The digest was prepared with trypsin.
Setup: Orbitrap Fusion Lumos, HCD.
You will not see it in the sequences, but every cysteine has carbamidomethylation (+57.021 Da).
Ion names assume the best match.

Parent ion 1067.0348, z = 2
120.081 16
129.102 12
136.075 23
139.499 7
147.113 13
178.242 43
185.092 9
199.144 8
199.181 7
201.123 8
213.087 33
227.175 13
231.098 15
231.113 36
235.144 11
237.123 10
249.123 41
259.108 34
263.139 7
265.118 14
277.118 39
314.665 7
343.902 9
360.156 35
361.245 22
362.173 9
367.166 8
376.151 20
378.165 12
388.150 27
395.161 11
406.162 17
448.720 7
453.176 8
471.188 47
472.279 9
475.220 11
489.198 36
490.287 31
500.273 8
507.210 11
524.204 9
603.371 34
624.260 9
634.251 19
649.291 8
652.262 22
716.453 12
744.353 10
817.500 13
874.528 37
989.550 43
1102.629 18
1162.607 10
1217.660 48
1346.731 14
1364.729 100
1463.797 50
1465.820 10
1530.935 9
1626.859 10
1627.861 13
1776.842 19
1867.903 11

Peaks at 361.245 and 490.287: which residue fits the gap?
The gap is 129.042, which matches glutamate (E), residue mass 129.043.

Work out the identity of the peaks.
y12	1364.729
y13	1463.797
y11	1217.660
y9	989.550
a2	249.123
b2	277.118
y8	874.528
b4-18	489.198
y5	603.371
b2-18	259.108
int ET-18	213.087
y4	490.287
b3-18	388.150
Imm-Y	136.075
b5-18	652.262
y3	361.245
y10	1102.629
b3	406.162
Imm-F	120.081
int ET	231.098
int TY	265.118
y12-18	1346.731
y7	817.500
int LL	227.175
y14+i	1627.861
y1	147.113
y1-18	129.102
y6	716.453
a3	378.165
b4	507.210
int YV-28	235.144
y14	1626.859
int TY-28	237.123
y4-18	472.279
int VFD	362.173
int YV	263.139
int LL-28	199.181

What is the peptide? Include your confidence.
EFETYVFDLDGTLLETLK
ID confidence: near certain
Other contenders: -

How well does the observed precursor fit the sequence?
The calculated m/z is 1067.0355, so the error is -0.7 ppm.